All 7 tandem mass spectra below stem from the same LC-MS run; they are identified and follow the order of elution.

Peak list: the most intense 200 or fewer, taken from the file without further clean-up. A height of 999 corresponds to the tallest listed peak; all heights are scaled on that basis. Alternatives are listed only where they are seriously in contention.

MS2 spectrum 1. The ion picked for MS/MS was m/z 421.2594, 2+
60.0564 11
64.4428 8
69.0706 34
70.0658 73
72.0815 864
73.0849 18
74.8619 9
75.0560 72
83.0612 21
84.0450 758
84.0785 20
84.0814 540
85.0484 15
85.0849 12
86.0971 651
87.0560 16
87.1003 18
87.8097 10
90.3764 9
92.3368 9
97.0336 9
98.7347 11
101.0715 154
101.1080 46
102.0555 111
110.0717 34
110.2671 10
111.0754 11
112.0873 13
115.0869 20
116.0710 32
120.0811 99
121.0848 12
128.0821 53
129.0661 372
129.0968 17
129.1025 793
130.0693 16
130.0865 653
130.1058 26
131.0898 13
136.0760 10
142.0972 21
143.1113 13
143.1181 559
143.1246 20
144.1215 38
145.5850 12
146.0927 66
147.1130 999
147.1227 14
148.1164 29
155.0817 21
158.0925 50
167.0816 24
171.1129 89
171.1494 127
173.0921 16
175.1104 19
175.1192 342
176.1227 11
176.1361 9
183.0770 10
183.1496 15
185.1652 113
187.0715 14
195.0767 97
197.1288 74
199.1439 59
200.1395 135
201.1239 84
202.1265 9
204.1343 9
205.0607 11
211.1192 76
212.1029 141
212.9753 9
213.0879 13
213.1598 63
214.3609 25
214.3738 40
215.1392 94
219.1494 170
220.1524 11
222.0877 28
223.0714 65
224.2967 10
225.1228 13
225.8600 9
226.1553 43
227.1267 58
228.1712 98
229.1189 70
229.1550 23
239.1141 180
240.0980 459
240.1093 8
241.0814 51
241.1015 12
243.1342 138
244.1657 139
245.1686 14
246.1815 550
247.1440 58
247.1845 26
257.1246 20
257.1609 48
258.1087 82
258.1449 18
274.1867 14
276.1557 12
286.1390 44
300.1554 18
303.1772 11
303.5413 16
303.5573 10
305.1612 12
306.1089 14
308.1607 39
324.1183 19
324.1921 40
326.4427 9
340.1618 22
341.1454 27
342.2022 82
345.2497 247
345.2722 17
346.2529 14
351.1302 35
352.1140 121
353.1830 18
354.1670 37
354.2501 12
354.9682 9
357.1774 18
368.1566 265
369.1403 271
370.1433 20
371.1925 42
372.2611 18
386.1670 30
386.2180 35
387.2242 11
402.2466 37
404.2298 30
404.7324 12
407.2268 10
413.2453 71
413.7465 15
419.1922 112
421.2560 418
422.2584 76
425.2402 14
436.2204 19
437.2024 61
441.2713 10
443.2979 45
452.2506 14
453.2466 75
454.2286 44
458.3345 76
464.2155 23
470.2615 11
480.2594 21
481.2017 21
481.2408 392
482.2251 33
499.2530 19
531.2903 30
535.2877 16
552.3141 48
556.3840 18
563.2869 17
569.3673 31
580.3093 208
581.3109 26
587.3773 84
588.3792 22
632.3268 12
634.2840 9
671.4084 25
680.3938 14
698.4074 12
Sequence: GIDIAKPK
Confidence: 95%
Not ruled out: none
Modifications: none; Elemental formula: C38H68N10O11; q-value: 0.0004; Species: Staphylococcus aureus
Annotation:
immonium P: 70.0658
immonium K-NH3: 84.0814
immonium K-NH3 isotope: 85.0849
immonium L/I: 86.0971
immonium L/I isotope: 87.1003
immonium K: 101.1080
y1-H2O: 129.1025
y1-NH3: 130.0865
y1-H2O isotope: 130.1058
y1-NH3 isotope: 131.0898
a2: 143.1181
a2 isotope: 144.1215
y1: 147.1130
y1 isotope: 148.1164
b2: 171.1129
y2-H2O: 226.1553
y2: 244.1657
y2 isotope: 245.1686
a3: 258.1449
b3: 286.1390
internal DIA: 300.1554
internal IDI: 342.2022
y3-H2O: 354.2501
y3: 372.2611
y4: 443.2979
b5-H2O: 452.2506
b5: 470.2615
y5: 556.3840
y6: 671.4084
Another precursor seems to contribute: QQEIVVK (2+), giving y2 246.1815, b2 257.1246, y3 345.2497, b3 386.1670, y4 458.3345, b4 499.2530, y5 587.3773

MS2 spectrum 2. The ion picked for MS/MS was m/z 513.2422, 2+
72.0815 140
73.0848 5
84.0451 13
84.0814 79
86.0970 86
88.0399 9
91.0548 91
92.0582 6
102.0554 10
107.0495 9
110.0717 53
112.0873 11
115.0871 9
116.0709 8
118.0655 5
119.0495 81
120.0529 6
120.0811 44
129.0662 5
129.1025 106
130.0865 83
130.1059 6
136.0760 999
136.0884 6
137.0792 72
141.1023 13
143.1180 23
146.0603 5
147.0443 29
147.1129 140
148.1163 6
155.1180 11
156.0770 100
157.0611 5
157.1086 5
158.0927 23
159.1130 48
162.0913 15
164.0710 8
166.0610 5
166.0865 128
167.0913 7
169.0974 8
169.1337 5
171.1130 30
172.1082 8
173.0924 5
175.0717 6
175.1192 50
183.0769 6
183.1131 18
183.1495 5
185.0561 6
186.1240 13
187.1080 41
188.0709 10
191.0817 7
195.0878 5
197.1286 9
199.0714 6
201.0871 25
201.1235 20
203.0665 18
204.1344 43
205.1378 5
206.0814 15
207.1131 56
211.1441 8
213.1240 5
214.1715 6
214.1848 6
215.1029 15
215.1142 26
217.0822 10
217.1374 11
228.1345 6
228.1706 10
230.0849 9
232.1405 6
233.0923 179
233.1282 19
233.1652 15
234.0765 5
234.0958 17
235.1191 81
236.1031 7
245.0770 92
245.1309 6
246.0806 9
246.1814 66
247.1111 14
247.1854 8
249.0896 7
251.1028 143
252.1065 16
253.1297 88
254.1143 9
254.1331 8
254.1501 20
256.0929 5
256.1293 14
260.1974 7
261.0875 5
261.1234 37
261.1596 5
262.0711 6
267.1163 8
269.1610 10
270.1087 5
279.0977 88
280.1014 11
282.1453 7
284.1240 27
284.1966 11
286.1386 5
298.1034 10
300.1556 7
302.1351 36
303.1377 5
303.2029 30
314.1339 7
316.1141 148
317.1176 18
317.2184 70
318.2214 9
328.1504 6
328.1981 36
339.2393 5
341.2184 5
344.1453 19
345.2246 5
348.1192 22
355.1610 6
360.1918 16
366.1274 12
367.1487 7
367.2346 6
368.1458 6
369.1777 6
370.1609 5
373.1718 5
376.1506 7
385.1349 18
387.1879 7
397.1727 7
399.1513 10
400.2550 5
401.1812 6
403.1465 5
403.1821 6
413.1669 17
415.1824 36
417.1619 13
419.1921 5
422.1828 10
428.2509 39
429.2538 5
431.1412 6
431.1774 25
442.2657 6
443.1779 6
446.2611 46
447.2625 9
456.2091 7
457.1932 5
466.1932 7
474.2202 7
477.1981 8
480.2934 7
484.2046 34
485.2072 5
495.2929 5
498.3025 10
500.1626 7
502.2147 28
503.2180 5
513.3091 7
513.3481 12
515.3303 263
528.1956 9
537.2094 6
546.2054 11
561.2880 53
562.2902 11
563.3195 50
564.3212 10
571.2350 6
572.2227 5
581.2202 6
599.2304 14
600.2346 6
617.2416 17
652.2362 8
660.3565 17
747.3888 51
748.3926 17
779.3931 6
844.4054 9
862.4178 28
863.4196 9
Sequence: YDSVDEAVK
Confidence: 99%
Not ruled out: none
Modifications: none; Elemental formula: C44H68N10O18; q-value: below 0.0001; Species: Staphylococcus aureus
Annotation:
immonium V: 72.0815
immonium V isotope: 73.0848
immonium E-H2O: 84.0451
immonium K-NH3: 84.0814
immonium D: 88.0399
immonium E: 102.0554
y1-H2O: 129.1025
y1-NH3: 130.0865
y1-H2O isotope: 130.1059
immonium Y: 136.0760
immonium Y isotope: 137.0792
internal AV-CO: 143.1180
y1: 147.1129
y1 isotope: 148.1163
internal SV-CO: 159.1130
internal SV-H2O: 169.0974
internal AV: 171.1130
internal EA-CO: 173.0924
internal DS-CO: 175.0717
internal EA-H2O: 183.0769
internal DS-H2O: 185.0561
internal SV: 187.1080
internal EA: 201.0871
internal DS: 203.0665
internal VD: 215.1029
internal DE-CO: 217.0822
y2-H2O: 228.1706
internal DE: 245.0770
internal DE isotope: 246.0806
y2: 246.1814
y2 isotope: 247.1854
a2: 251.1028
a2 isotope: 252.1065
b2-H2O: 261.0875
b2: 279.0977
b2 isotope: 280.1014
internal EAV-H2O: 282.1453
internal DSV-H2O: 284.1240
internal DEA-H2O: 298.1034
internal EAV: 300.1556
internal DSV: 302.1351
internal DSV isotope: 303.1377
internal DEA: 316.1141
internal DEA isotope: 317.1176
y3: 317.2184
y3 isotope: 318.2214
internal VDE: 344.1453
b3-H2O: 348.1192
b3: 366.1274
internal VDEA: 415.1824
internal DSVD: 417.1619
y4-H2O: 428.2509
y4-H2O isotope: 429.2538
internal SVDE: 431.1774
y4: 446.2611
y4 isotope: 447.2625
y5: 561.2880
y5 isotope: 562.2902
y6: 660.3565
y7: 747.3888
y7 isotope: 748.3926
y8-H2O: 844.4054
y8: 862.4178
y8 isotope: 863.4196

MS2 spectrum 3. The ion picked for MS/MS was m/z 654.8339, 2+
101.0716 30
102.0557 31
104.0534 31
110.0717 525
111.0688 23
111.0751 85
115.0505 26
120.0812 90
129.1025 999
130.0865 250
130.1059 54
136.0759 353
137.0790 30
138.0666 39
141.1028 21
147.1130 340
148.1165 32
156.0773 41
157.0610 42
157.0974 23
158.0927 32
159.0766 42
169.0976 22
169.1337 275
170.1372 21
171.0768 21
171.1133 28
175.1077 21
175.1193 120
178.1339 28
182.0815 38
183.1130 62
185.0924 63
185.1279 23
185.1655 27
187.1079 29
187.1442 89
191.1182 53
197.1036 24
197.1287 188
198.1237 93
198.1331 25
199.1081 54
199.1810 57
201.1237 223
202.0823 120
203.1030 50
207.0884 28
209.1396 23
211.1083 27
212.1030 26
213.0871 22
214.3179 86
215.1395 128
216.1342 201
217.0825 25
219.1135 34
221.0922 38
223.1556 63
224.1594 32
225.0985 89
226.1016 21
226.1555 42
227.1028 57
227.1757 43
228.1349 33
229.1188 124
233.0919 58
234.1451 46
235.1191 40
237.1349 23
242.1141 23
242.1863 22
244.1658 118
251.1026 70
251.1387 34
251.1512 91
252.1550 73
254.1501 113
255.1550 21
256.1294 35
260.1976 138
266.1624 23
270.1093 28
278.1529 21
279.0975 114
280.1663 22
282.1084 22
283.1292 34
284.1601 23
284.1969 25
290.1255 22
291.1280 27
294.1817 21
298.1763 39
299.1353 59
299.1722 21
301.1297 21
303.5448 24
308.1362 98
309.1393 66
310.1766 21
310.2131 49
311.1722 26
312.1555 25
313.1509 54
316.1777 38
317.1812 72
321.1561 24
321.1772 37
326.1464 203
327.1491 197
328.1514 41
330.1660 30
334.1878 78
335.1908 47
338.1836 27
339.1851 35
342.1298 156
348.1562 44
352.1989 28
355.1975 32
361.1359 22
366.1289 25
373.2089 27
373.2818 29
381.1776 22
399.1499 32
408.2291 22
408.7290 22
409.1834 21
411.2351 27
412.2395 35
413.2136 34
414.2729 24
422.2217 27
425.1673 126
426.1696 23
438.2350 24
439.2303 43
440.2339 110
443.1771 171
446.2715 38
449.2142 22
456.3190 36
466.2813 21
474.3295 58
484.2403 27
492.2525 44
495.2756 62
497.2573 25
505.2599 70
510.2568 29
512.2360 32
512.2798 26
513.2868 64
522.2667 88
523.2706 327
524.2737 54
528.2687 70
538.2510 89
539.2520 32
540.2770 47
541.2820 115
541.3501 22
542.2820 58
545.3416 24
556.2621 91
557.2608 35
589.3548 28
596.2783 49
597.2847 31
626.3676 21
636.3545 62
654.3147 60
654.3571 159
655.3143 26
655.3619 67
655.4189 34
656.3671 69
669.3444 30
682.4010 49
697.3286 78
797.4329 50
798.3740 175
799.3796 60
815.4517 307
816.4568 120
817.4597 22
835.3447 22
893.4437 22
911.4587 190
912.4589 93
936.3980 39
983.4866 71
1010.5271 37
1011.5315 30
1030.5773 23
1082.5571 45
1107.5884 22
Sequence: YDSKPEDTILK
Confidence: 90%
Not ruled out: none
Modifications: none; Elemental formula: C58H93N13O21; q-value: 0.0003
Annotation:
immonium E: 102.0557
y1-H2O: 129.1025
y1-NH3: 130.0865
y1-H2O isotope: 130.1059
immonium Y: 136.0759
immonium Y isotope: 137.0790
y1: 147.1130
y1 isotope: 148.1165
y2-H2O: 242.1863
a2: 251.1026
y2: 260.1976
b2: 279.0975
b3: 366.1289
y3: 373.2818
y7++: 408.2291
y7++ isotope: 408.7290
y4-H2O: 456.3190
y4: 474.3295
y5: 589.3548
y7: 815.4517
y7 isotope: 816.4568
y7 2nd isotope: 817.4597
b7: 835.3447
b8: 936.3980
y9: 1030.5773

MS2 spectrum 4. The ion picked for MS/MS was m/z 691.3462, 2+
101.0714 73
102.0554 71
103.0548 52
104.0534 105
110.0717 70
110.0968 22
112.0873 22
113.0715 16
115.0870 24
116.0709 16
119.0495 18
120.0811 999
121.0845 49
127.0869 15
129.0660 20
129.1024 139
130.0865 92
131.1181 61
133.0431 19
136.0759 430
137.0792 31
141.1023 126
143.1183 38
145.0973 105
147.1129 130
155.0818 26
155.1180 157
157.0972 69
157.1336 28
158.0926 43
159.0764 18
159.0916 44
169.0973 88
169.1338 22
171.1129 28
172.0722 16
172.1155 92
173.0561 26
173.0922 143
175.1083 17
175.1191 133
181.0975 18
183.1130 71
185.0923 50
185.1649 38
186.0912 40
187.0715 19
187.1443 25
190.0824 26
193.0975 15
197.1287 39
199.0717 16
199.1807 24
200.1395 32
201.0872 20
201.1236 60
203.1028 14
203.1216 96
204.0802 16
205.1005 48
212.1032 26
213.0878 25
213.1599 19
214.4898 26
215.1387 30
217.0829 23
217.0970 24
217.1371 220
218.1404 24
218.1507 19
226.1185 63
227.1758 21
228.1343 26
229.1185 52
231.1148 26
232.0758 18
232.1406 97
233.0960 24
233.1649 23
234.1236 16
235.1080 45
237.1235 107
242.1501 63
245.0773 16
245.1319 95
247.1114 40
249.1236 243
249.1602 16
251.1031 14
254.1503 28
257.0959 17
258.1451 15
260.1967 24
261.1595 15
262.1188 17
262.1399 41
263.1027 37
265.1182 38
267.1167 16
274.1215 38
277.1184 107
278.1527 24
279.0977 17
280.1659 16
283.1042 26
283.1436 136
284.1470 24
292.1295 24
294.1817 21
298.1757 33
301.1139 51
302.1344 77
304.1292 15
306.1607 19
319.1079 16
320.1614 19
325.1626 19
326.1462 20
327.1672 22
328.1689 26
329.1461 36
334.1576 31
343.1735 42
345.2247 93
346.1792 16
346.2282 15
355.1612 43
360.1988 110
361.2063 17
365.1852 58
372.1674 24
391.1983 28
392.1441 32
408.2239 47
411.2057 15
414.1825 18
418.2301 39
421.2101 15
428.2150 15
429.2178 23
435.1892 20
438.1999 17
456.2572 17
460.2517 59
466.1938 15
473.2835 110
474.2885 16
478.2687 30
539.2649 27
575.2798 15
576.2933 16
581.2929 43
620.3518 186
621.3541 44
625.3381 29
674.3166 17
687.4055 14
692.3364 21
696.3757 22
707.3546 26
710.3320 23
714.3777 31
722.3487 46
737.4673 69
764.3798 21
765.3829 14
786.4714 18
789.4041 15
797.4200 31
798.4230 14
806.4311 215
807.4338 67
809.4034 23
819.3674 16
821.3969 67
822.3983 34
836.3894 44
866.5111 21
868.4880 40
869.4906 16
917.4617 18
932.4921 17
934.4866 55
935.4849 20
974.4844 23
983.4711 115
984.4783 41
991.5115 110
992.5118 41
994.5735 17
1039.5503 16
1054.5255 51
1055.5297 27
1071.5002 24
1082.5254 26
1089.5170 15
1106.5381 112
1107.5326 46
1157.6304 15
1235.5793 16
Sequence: VMPAGETAFLSMK
Confidence: 99%
Not ruled out: none
Modifications: none; Elemental formula: C61H100N14O18S2; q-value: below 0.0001; Species: Staphylococcus aureus
Annotation:
immonium E: 102.0554
immonium M: 104.0534
immonium F: 120.0811
immonium F isotope: 121.0845
y1-H2O: 129.1024
y1-NH3: 130.0865
y1: 147.1129
a2: 203.1216
internal PAG: 226.1185
b2: 231.1148
y2: 278.1527
internal TAF: 320.1614
b3: 328.1689
internal PAGE: 355.1612
y3: 365.1852
y4: 478.2687
y11++: 576.2933
y5: 625.3381
y6: 696.3757
y7: 797.4200
y7 isotope: 798.4230
y10: 1054.5255
y10 isotope: 1055.5297
b12: 1235.5793
Another precursor seems to contribute: TAEVFNFDDGIR (2+), giving b2 173.0922, y1 175.1191, b3 302.1344, y3 345.2247, y4 460.2517, y5 575.2798, y6 722.3487, y7 836.3894, y9 1082.5254

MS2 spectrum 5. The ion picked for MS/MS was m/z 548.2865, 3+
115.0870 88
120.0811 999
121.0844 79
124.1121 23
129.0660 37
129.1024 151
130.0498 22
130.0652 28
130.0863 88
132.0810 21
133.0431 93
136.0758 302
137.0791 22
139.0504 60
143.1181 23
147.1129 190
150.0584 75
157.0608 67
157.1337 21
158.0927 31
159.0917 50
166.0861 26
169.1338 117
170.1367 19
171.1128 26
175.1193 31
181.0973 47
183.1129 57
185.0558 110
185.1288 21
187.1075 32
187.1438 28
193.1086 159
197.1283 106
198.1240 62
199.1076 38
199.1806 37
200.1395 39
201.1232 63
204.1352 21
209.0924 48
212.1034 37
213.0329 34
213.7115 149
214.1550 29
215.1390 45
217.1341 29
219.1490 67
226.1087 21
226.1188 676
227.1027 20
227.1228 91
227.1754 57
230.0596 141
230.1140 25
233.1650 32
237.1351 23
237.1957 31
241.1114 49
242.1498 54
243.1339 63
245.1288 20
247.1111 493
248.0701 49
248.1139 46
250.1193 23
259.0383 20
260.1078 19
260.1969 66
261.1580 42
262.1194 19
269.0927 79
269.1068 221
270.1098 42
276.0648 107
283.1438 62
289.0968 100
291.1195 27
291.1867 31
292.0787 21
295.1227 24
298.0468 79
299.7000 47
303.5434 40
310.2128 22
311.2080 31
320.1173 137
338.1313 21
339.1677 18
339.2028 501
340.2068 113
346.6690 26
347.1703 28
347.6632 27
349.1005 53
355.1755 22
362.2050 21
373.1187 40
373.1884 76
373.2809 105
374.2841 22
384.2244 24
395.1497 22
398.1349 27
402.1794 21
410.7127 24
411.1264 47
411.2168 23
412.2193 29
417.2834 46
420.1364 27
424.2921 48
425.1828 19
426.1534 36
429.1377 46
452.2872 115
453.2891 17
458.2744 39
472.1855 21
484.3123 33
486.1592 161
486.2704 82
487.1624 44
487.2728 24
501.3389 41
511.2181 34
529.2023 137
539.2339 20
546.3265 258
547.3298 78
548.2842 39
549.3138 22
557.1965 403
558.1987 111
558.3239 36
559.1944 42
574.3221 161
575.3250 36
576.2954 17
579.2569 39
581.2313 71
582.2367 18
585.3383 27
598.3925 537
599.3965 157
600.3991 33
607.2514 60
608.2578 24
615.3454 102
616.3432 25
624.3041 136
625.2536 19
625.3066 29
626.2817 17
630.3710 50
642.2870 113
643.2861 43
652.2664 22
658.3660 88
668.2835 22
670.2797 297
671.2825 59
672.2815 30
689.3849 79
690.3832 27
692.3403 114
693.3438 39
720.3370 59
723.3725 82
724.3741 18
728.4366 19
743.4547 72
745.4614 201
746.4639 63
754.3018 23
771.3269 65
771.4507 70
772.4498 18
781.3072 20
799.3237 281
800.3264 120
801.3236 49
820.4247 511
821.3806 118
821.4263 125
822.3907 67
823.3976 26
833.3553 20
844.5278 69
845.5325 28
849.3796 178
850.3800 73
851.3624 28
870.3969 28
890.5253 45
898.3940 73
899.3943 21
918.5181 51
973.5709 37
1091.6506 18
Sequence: HMC[+57.0215]GALEVFPQIIK
Confidence: 99%
Not ruled out: none
Modifications: carbamidomethylation on C3; Elemental formula: C74H119N19O19S2; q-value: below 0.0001; Species: Staphylococcus aureus
Annotation:
immonium F: 120.0811
immonium F isotope: 121.0844
y1-H2O: 129.1024
y1-NH3: 130.0863
immonium C(cam): 133.0431
y1: 147.1129
y3++: 187.1438
a2: 241.1114
internal GAL: 242.1498
y2: 260.1969
b2: 269.1068
b2 isotope: 270.1098
internal C[+57.0215]GA: 289.0968
y5-NH3++: 291.1867
y5++: 299.7000
internal PQI: 339.2028
internal PQI isotope: 340.2068
internal MC[+57.0215]G: 349.1005
internal FPQ: 373.1884
y3: 373.2809
y3 isotope: 374.2841
internal C[+57.0215]GAL: 402.1794
b3-H2O: 411.1264
internal MC[+57.0215]GA: 420.1364
b3: 429.1377
internal PQII: 452.2872
internal PQII isotope: 453.2891
y4-NH3: 484.3123
b4: 486.1592
internal FPQI: 486.2704
b4 isotope: 487.1624
internal FPQI isotope: 487.2728
y4: 501.3389
a5: 529.2023
prec+++: 548.2842
b5: 557.1965
b5 isotope: 558.1987
y5: 598.3925
y5 isotope: 599.3965
y5 2nd isotope: 600.3991
a6: 642.2870
a6 isotope: 643.2861
b6-H2O: 652.2664
b6: 670.2797
b6 isotope: 671.2825
b6 2nd isotope: 672.2815
y6-NH3: 728.4366
y6: 745.4614
y6 isotope: 746.4639
a7: 771.3269
b7-H2O: 781.3072
b7: 799.3237
b7 isotope: 800.3264
b7 2nd isotope: 801.3236
y7: 844.5278
y7 isotope: 845.5325
a8: 870.3969
b8: 898.3940
b8 isotope: 899.3943
y8: 973.5709

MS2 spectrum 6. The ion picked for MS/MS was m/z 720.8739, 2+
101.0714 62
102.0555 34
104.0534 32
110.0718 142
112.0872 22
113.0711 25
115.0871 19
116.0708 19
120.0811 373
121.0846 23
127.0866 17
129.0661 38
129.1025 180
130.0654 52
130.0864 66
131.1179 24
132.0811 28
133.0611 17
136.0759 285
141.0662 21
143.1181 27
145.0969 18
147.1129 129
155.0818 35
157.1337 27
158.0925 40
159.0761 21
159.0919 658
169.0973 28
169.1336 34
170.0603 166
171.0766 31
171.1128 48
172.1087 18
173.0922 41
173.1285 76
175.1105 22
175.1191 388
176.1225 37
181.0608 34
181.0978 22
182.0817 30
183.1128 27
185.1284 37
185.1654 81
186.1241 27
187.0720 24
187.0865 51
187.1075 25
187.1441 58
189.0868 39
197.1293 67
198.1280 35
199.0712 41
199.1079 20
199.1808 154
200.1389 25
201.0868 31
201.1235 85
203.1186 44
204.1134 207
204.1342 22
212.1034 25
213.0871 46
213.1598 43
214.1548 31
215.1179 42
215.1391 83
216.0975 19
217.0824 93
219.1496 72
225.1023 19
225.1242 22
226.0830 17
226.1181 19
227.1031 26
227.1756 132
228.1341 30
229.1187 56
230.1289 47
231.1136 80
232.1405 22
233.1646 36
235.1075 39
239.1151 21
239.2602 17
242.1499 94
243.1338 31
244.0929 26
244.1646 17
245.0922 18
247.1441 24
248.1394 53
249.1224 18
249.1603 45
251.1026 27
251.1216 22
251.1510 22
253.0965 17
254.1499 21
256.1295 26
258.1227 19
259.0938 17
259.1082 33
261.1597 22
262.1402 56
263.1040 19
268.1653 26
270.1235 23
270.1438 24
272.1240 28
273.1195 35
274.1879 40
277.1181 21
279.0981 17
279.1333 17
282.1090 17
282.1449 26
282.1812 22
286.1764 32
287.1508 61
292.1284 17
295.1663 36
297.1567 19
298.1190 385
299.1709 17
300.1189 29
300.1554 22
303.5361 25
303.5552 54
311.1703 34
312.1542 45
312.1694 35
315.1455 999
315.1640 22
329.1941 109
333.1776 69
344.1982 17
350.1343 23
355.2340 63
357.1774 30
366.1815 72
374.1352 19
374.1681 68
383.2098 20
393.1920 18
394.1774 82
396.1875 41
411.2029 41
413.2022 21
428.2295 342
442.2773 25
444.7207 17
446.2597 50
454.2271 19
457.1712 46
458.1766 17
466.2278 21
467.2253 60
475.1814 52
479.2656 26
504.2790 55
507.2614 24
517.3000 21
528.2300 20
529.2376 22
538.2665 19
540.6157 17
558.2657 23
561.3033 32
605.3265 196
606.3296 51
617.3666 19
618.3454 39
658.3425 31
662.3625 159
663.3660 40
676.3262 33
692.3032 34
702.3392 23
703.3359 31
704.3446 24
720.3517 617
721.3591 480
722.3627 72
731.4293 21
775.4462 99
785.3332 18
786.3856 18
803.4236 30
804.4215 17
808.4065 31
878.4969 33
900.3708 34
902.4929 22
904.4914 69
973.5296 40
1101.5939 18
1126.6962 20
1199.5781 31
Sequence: QFDTAFLTAIADK
Confidence: 90%
Not ruled out: none
Modifications: none; Elemental formula: C66H101N15O21; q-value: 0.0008
Annotation:
a1: 101.0714
immonium F: 120.0811
immonium F isotope: 121.0846
y1-H2O: 129.1025
y1-NH3: 130.0864
y1: 147.1129
a2: 248.1394
b2-H2O: 258.1227
b2-NH3: 259.1082
y2: 262.1402
y3-H2O: 315.1640
y3: 333.1776
b3-NH3: 374.1352
y4: 446.2597
b4-NH3: 475.1814
y5: 517.3000
y6: 618.3454
b6-H2O: 692.3032
y7: 731.4293
y8: 878.4969

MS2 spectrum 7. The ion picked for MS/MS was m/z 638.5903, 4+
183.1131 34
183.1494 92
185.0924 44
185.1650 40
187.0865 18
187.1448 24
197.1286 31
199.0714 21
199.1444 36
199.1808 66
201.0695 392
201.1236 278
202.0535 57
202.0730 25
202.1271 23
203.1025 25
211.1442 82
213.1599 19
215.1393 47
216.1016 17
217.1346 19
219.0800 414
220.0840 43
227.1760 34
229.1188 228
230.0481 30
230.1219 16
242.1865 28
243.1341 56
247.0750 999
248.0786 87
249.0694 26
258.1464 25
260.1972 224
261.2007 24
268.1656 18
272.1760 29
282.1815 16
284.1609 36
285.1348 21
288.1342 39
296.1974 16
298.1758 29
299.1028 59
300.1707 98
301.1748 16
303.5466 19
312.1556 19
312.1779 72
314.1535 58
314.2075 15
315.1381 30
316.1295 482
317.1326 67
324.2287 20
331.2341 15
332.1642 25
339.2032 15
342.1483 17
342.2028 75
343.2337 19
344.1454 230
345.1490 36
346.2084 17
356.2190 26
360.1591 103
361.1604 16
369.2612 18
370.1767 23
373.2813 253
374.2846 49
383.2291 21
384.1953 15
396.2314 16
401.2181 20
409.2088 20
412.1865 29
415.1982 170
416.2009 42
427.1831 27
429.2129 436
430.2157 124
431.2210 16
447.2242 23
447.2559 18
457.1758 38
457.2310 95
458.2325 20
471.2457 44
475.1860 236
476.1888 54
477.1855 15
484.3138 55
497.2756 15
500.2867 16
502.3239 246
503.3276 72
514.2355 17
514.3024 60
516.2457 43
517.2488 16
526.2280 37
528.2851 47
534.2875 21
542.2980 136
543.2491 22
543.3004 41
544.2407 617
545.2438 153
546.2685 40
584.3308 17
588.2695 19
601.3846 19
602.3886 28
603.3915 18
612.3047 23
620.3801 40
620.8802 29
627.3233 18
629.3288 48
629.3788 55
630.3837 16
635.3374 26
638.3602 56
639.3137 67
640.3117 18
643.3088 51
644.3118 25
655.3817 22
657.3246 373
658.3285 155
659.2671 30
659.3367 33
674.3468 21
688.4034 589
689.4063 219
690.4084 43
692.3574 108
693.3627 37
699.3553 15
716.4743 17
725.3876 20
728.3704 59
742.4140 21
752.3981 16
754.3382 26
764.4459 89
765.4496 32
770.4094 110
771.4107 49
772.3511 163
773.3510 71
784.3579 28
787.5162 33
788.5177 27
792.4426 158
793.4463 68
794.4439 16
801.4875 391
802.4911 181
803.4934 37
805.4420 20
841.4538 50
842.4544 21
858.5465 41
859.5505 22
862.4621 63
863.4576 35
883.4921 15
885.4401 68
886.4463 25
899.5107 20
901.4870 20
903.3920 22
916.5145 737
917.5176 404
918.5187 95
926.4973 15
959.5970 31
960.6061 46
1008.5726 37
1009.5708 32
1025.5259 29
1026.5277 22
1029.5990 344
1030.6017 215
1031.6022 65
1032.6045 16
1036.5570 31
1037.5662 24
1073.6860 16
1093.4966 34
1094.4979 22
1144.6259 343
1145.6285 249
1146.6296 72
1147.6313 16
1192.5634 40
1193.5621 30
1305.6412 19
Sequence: VLRPYYPFPLIVDDAFVHFDK
Confidence: 90%
Not ruled out: none
Modifications: none; Elemental formula: C126H179N27O30; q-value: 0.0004
Annotation:
a2: 185.1650
b2: 213.1599
b3: 369.2612
y3: 409.2088
y4: 546.2685
y10-NH3++: 588.2695
a5: 601.3846
y5-H2O: 627.3233
b5: 629.3788
b5 isotope: 630.3837
y18+++: 728.3704
a6: 764.4459
a6 isotope: 765.4496
b6: 792.4426
b6 isotope: 793.4463
b6 2nd isotope: 794.4439
a8: 1008.5726
a8 isotope: 1009.5708
b8: 1036.5570
b8 isotope: 1037.5662
y9: 1093.4966
y9 isotope: 1094.4979
y10: 1192.5634
y10 isotope: 1193.5621
y11: 1305.6412
Another precursor seems to contribute: VVISLTYIYGIGTSTAQK (3+), giving b2 199.1444, y3 346.2084, y4 447.2559, y5 534.2875, y6 635.3374, y7 692.3574, y8 805.4420, y9 862.4621, y10 1025.5259

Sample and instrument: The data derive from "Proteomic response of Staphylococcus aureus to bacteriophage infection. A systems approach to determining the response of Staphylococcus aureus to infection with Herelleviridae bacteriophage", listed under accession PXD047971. The sample derives from Staphylococcus aureus. Conditions of this sample: strain: SA191REV (sequence type 239); material: cells; medium: LB. The digest was prepared with trypsin. The mass spectrometer was Q Exactive HF.